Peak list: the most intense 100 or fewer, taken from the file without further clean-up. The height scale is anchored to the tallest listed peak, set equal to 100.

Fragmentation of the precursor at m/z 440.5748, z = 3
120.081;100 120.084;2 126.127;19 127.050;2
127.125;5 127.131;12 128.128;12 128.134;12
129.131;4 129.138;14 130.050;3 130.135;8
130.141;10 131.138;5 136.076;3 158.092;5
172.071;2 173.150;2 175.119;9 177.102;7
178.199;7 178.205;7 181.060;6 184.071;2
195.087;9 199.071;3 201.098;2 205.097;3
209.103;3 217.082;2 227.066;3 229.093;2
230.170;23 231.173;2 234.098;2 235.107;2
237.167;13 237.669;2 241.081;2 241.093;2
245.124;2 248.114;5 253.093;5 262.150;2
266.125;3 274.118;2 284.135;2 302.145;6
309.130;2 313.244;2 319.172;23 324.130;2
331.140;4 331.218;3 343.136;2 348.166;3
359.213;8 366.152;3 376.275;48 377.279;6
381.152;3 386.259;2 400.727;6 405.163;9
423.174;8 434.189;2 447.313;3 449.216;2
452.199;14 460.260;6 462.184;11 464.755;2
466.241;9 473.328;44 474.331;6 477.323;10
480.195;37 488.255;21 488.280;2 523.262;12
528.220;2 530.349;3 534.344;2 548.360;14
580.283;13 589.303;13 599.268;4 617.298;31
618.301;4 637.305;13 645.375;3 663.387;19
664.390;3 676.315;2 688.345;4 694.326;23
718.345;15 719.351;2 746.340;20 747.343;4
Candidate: (+229.16)-EEEETPK(+229.16)
P(correct): 0.90
Close rivals: none found
Modifications: a TMT 6/10/11-plex tag on the N-terminus and a TMT 6/10/11-plex tag on K7
Calculated monoisotopic mass: 1318.7022 Da
Explained intensity: 43%
Precursor neutral mass: 1318.703 Da
Stretches of unproven order: none
Fragment assignments: 126.13 [reporter ion] | 127.13 [reporter ion] | 127.13 [reporter ion] | 128.13 [reporter ion] | 128.13 [reporter ion] | 129.13 [reporter ion] | 129.14 [reporter ion] | 130.14 [reporter ion] | 130.14 [reporter ion] | 131.14 [reporter ion] | 230.17 [whole tag] | 231.17 [whole tag iso1] | 237.17 [y_2²⁺] | 237.67 [y_2²⁺ iso1] | 331.22 [a_1] | 359.21 [b_1] | 376.28 [y_1] | 377.28 [y_1 iso1] | 460.26 [a_2] | 473.33 [y_2] | 474.33 [y_2 iso1] | 488.26 [b_2] | 589.30 [a_3] | 617.30 [b_3] | 618.30 [b_3 iso1] | 718.35 [a_4] | 719.35 [a_4 iso1] | 746.34 [b_4] | 747.34 [b_4 iso1]

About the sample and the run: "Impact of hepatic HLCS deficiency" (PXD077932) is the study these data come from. Taxon: Mus musculus. Recorded for this sample: run type: fraction series; material: liver; genotype: Hlcs floxed; time: 24 h fasted; tmt mix: eGFP-injected control and iCre-injected Hlcs liver knockout; fraction: 17. Peptides were produced with trypsin as the protease. MS instrument: Orbitrap Fusion Lumos | fragmentation: HCD.